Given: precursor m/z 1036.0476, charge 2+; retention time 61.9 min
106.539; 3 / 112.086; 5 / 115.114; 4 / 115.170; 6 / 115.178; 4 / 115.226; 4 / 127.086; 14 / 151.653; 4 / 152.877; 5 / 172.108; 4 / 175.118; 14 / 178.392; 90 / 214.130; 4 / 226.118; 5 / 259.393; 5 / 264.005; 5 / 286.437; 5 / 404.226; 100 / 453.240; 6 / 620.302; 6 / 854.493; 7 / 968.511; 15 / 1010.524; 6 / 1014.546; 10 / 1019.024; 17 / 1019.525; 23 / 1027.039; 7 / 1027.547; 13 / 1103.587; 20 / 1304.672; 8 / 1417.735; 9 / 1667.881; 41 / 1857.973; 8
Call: (cam)-RPTELLSNPQFIVDGATR (40%)
Fragment assignments:
immonium R-NH3	112.086
y1	175.118
b1	214.130
int PQ	226.118
y4	404.226
b8	968.511
prec-H2O²⁺	1027.039
prec-NH3²⁺	1027.547
y10	1103.587
y12	1304.672
y13	1417.735
b14	1667.881
y17	1857.973

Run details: Sample source (organism): Homo sapiens. Paired proteomic study of facial skin from professional drivers, whose one side of the face receives more sun through the vehicle window than the other. Each participant gave one sample from each side of the face; this dataset is the validation cohort of seven bus drivers, compared to an earlier cohort measured on another instrument. The sample: material: facial skin (microdermabrasion sample). Proteins were cut into peptides with trypsin. Peptides were fragmented with HCD and the spectra were recorded on Orbitrap Fusion Lumos.